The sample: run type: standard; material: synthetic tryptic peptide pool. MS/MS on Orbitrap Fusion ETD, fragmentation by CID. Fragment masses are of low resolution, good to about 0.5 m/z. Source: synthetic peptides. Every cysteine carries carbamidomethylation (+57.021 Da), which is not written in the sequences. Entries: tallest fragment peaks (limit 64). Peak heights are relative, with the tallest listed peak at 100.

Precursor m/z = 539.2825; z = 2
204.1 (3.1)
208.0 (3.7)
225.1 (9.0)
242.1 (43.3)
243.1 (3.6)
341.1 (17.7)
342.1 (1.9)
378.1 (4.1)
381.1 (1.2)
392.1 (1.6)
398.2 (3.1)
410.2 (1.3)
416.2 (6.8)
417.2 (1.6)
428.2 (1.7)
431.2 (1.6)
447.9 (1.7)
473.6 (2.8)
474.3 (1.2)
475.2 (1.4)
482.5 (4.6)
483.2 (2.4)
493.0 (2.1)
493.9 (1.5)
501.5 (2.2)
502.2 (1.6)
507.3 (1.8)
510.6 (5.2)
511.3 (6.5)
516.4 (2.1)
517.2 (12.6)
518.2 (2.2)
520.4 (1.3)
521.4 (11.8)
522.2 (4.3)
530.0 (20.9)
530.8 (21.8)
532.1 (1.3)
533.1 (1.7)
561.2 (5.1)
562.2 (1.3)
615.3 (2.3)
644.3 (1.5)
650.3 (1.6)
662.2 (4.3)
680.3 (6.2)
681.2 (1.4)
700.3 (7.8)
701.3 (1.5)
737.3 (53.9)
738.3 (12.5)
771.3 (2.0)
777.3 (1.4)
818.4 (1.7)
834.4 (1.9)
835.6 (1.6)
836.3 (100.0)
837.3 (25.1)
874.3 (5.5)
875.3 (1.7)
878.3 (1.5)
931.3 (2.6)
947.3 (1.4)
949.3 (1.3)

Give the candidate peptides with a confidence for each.
LQVGYTPDGK [99%]

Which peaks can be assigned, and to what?
y2: 204.1
b2-NH3: 225.1
b2: 242.1
b3: 341.1
y4: 416.2
y4 isotope: 417.2
y5: 517.2
y5 isotope: 518.2
parent-H2O++: 530.0
b5: 561.2
b5 isotope: 562.2
y6: 680.3
y6 isotope: 681.2
y7: 737.3
y7 isotope: 738.3
y8: 836.3
y8 isotope: 837.3
b8: 874.3
b8 isotope: 875.3
b9: 931.3

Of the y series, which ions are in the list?
y2, y4, y5, y6, y7 and y8.

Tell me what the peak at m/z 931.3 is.
That peak, m/z 931.3, is b9: the first 9 residues (LQVGYTPDG), charge 1+.